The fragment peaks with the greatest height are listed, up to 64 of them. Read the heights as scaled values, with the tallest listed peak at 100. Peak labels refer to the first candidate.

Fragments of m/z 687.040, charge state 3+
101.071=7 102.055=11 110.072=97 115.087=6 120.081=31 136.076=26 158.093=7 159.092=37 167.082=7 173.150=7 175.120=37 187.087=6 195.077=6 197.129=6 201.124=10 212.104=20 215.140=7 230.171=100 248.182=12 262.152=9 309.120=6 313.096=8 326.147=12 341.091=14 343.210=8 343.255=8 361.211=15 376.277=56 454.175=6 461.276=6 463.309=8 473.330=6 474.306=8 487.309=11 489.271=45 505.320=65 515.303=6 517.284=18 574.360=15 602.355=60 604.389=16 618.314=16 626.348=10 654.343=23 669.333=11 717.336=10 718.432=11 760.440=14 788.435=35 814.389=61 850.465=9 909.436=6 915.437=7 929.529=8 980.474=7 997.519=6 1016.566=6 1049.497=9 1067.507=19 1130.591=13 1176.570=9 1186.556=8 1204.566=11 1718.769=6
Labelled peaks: 376.28 is y1; 505.32 is y2; 604.39 is y3; 718.43 is y4; 929.53 is y6; 361.21 is b1; 489.27 is b2; 602.36 is b3; 788.44 is b4; 1130.59 is b7; 487.31 is y2-H2O; 461.28 is a2; 574.36 is a3; 760.44 is a4; 326.15 is int PNN; 101.07 is imm Q; 102.06 is imm E; 159.09 is imm W; 230.17 is intact tag
Best match: (tmt)-MQLWLNDPNNVEK(tmt) [very high, 99%]
Modifications: a TMT 6/10/11-plex tag on the N-terminus and a TMT 6/10/11-plex tag on K13; Chemical formula: C86[13C]8H149N21[15N]2O26S; Theoretical neutral mass: 2058.0974 Da; Intensity explained: 46%; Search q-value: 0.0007; Source protein: Homeobox protein cut-like 1 (CUX1, P39880); Protein positions: 1185-1197; Order not shown by the fragments: L5-D7, P8-N9

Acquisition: Sample origin: Homo sapiens. Experimental condition: strain: iPSC line with NKX2-1 GFP and SFTPC tdTomato reporters; material: iPSC-derived alveolar epithelial type 2 cells; genotype: doxycycline-inducible KRAS G12D in AAVS1; extract: whole proteome; tmt mix: doxycycline vs vehicle. Proteins were subjected to digestion with trypsin. What were the spectra measured on? Q Exactive HF-X. Where isotope peaks gave a fragment's charge, it was converted to its singly charged m/z.